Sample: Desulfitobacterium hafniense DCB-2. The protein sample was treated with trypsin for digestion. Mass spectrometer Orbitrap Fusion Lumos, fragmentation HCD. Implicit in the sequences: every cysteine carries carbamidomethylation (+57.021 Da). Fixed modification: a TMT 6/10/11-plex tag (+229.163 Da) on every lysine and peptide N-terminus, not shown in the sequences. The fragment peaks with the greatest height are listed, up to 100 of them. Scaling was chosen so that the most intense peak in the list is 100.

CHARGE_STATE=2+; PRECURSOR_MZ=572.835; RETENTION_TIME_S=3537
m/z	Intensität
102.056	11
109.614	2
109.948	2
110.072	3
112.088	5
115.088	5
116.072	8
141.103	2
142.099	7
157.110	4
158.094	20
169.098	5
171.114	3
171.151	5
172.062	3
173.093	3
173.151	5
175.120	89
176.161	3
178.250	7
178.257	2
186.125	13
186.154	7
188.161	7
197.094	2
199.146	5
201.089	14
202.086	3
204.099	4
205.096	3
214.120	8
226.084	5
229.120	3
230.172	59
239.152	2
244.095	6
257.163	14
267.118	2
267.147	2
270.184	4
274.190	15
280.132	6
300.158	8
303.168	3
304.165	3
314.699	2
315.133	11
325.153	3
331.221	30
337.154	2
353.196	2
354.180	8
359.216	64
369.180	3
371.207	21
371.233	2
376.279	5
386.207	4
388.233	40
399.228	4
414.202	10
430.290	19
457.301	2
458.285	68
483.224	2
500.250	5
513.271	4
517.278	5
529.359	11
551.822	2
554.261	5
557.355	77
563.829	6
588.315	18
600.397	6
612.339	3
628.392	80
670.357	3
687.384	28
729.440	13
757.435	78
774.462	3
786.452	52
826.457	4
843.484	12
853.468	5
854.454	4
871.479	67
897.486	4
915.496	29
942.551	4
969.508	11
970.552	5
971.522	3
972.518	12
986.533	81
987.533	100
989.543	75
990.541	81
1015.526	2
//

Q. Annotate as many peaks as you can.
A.
- 175.120: y1+ +R
- 274.190: y2+ +V
- 388.233: y3+ +N
- 517.278: y4+ +E
- 588.315: y5+ +A
- 687.384: y6+ +V
- 786.452: y7+ +V
- 359.216: b1+ +E
- 458.285: b2+ +V
- 557.355: b3+ +V
- 628.392: b4+ +A
- 757.435: b5+ +E
- 871.479: b6+ +N
- 970.552: b7+ +V
- 157.110: y1-H2O+
- 158.094: y1-NH3+
- 257.163: y2-NH3+
- 371.207: y3-NH3+
- 500.250: y4-NH3+
- 670.357: y6-NH3+
- 853.468: b6-H2O+
- 854.454: b6-NH3+
- 331.221: a1+
- 430.290: a2+
- 529.359: a3+
- 600.397: a4+
- 729.440: a5+
- 843.484: a6+
- 942.551: a7+
- 563.829: p-H2O++
- 171.114: internal VA
- 171.151: internal VV-CO
- 173.093: internal AE-CO
- 186.125: internal NV-CO
- 199.146: internal VV
- 201.089: internal AE
- 214.120: internal NV
- 226.084: internal EN-H2O
- 244.095: internal EN
- 270.184: internal VVA
- 300.158: internal VAE
- 315.133: internal AEN
- 399.228: internal VVAE
- 414.202: internal VAEN
- 102.056: E immonium
- 112.088: R-NH3 immonium
- 230.172: intact tag

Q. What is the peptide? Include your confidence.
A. {"EVVAENVR": "99%"}

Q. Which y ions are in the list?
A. y1, y2, y3, y4, y5, y6 and y7.

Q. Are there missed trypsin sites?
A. None.

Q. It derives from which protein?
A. Single-stranded DNA-binding protein (Dhaf_4935, B8G0J3), residues 94 to 101.